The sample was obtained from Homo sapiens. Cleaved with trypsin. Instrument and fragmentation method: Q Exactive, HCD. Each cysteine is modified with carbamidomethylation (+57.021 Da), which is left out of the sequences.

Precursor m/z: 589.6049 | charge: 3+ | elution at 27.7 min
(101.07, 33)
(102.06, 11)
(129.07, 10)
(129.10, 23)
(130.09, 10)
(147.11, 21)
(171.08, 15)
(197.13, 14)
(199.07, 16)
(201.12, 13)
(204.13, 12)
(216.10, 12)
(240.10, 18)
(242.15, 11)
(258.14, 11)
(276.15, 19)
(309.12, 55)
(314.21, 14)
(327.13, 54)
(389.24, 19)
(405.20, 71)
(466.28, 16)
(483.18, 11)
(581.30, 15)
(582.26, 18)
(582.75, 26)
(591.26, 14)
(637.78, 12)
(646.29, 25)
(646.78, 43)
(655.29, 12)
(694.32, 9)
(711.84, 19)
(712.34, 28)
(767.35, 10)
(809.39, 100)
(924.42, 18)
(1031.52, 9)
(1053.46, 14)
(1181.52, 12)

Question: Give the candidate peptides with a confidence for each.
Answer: ESQLQQEDPMDRYK [99%]

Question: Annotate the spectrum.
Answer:
mz,ion
101.07,imm Q
102.06,a1
129.10,y1-18
130.09,y1-17
147.11,y1
199.07,b2-18
216.10,internal SQ
242.15,internal QL
327.13,b3-18
405.20,y6^2+
466.28,y3
581.30,y4
582.26,y9-18^2+
582.75,y9-17^2+
591.26,y9^2+
646.29,y10-18^2+
646.78,y10-17^2+
655.29,y10^2+
711.84,y11^2+
712.34,y5
767.35,y12-17^2+
809.39,y6
924.42,y7
1053.46,y8
1181.52,y9

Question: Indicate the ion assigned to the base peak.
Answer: Peak at m/z 809.39, assigned y6: the last 6 residues (PMDRYK), charge 1+.